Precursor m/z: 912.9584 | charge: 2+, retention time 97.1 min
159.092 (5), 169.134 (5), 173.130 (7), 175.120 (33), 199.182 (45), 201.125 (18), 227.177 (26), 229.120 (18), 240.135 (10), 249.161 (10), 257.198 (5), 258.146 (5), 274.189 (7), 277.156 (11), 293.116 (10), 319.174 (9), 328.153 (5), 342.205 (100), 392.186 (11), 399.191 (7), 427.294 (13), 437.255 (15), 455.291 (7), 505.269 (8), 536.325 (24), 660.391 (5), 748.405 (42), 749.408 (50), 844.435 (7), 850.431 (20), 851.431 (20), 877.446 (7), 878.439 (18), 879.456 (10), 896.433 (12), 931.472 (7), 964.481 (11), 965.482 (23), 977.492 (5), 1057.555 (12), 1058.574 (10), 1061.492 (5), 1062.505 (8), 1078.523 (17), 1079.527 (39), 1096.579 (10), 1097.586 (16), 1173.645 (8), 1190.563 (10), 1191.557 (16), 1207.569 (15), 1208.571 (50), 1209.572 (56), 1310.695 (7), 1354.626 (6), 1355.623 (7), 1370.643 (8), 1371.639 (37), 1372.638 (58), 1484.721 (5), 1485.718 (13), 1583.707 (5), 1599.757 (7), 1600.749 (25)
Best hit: LLDLYENSEPDVYVR [very strong, 99%]
PTMs: none
Calculated monoisotopic mass: 1823.8941 Da
Error: +4.4 ppm
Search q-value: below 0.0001
From protein: Uncharacterized protein (A0A8R2LV52)
Observed mass: 1823.902 Da
Peak assignments: 175.120 [y1], 274.189 [y2], 437.255 [y3], 536.325 [y4], 748.405 [y6], 877.446 [y7], 964.481 [y8], 1078.523 [y9], 1207.569 [y10], 1370.643 [y11], 227.177 [b2], 342.205 [b3], 455.291 [b4], 1061.492 [y9-NH3], 1371.639 [b12-NH3], 199.182 [a2], 427.294 [a4], 392.186 [int DLY], 505.269 [int LDLY], 1372.638 [b12-NH3+i]

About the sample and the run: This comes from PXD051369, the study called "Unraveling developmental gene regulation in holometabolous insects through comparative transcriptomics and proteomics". The origin of the sample is Bombyx mori. Sample details: material: whole animal; time: egg, freshly laid (white); stage: egg. The proteins had been digested by trypsin. The fragmentation method was HCD, and the measurements were made on Orbitrap Exploris 480.